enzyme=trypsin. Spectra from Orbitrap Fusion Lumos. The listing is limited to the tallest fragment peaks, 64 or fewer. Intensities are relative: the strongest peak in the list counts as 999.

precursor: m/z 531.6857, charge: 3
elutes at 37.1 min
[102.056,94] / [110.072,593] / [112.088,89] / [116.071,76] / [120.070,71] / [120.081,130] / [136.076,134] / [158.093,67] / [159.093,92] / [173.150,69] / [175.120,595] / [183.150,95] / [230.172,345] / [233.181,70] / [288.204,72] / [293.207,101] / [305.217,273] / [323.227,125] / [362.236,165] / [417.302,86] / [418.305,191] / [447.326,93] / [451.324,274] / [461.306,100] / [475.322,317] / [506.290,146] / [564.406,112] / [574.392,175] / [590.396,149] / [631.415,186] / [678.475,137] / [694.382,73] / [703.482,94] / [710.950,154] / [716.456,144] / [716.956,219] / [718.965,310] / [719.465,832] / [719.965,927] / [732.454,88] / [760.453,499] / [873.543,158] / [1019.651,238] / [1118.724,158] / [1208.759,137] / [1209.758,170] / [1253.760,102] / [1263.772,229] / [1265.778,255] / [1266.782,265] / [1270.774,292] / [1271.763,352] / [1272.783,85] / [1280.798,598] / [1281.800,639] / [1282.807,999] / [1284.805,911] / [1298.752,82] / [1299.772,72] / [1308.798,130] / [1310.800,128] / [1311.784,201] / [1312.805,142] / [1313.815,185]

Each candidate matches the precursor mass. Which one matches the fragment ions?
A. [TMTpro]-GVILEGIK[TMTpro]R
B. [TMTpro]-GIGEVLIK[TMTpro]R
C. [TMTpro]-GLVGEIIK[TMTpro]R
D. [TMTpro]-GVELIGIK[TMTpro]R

C fits best.

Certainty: confident
Fragment annotation:
ion	m/z
y_1	175.120
b_5	760.453
b_2	475.322
cleaved tag	305.217
y_6	1019.651
b_4	631.415
b_3	574.392
b_1	362.236
b_6	873.543
y_7	1118.724
y_2-NH3	590.396
y_3-NH3	703.482
E immonium	102.056
a_2	447.326
R-NH3 immonium	112.088
y_4 2+	417.302
y_1-NH3	158.093